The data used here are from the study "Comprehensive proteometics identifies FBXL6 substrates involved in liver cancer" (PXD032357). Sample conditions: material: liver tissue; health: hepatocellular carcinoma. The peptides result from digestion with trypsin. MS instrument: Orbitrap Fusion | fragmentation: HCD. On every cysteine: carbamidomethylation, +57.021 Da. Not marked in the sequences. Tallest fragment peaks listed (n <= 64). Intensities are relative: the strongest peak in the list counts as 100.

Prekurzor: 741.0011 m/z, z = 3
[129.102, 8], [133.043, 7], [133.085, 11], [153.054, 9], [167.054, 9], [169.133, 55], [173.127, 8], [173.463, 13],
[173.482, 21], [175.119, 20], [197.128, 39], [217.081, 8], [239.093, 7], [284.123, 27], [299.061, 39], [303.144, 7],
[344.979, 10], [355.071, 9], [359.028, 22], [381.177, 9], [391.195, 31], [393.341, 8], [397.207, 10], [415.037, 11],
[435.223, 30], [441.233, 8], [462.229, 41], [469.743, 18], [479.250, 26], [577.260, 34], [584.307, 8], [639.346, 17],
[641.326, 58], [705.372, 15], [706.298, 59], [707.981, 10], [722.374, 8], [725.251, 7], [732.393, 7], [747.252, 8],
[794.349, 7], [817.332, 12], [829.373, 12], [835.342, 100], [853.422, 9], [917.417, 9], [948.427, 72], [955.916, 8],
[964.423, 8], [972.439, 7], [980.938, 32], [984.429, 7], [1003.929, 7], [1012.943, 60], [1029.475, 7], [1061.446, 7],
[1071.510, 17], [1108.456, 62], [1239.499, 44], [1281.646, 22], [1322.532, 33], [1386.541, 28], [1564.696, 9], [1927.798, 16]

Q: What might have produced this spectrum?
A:
1. VPPADLK[GG]M[Oxidation]MCLEEDASER	95%

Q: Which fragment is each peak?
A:
835.342,y7
948.427,y8
1108.456,y9
1012.943,y16^2
706.298,y6
169.133,a2
1239.499,y10
462.229,y4
197.128,b2
577.260,y5
1322.532,y11-CH4SO
980.938,y16-CH4SO^2
391.195,y3
1386.541,y11
284.123,PAD internal
175.119,y1
639.346,PADLK[GG] internal
1927.798,y15
817.332,y7-H2O
707.981,y17^3
397.207,PADL internal
381.177,PPAD internal
964.423,y15^2
955.916,y15-NH3^2
217.081,SE internal
133.043,C(cam) immonium
1003.929,y16-H2O^2
1061.446,y17^2